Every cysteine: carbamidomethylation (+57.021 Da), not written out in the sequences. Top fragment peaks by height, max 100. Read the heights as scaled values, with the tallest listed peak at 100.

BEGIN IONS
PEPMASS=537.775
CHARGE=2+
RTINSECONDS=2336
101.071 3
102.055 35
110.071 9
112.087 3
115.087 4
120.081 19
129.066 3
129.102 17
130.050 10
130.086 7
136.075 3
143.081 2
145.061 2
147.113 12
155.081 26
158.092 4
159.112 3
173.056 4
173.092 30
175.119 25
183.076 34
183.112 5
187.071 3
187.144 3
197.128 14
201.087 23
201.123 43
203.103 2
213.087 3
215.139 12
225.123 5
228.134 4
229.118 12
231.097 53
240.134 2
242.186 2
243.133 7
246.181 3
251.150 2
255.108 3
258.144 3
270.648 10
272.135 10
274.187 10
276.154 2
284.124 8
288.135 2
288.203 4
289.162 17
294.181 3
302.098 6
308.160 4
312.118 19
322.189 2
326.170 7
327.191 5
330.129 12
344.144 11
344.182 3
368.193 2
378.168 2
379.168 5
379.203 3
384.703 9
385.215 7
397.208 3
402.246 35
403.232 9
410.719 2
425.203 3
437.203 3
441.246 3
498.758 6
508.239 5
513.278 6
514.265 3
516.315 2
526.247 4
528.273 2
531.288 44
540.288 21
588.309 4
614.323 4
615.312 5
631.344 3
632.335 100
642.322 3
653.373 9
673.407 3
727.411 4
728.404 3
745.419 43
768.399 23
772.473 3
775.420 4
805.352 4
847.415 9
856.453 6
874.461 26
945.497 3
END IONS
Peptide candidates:
  EAELTEINR (0.99)
Elemental formula: C44H75N13O18
Monoisotopic mass: 1073.5353 Da
Organism: Homo sapiens
Residues the ladder does not order: none
Ion assignments: 175.119 -> y1, 289.162 -> y2, 402.246 -> y3, 531.288 -> y4, 632.335 -> y5, 745.419 -> y6, 874.461 -> y7, 945.497 -> y8, 201.087 -> b2, 330.129 -> b3, 158.092 -> y1-NH3, 272.135 -> y2-NH3, 385.215 -> y3-NH3, 513.278 -> y4-H2O, 514.265 -> y4-NH3, 614.323 -> y5-H2O, 615.312 -> y5-NH3, 308.160 -> y5-NH3++, 727.411 -> y6-H2O, 856.453 -> y7-H2O, 183.076 -> b2-H2O, 312.118 -> b3-H2O, 425.203 -> b4-H2O, 526.247 -> b5-H2O, 102.055 -> a1, 173.092 -> a2, 187.144 -> int(LT-CO), 197.128 -> int(LT-H2O), 203.103 -> int(TE-CO), 213.087 -> int(TE-H2O), 215.139 -> int(LT), 225.123 -> int(EL-H2O), 228.134 -> int(IN), 231.097 -> int(TE), 243.133 -> int(EL), 326.170 -> int(ELT-H2O), 344.182 -> int(ELT), 112.087 -> immonium R-NH3

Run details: This sample is of Homo sapiens origin. Conditions of this sample: strain: VCaP; material: prostate cancer cell line. Digestion protease: trypsin. Acquisition: HCD on Q Exactive Plus.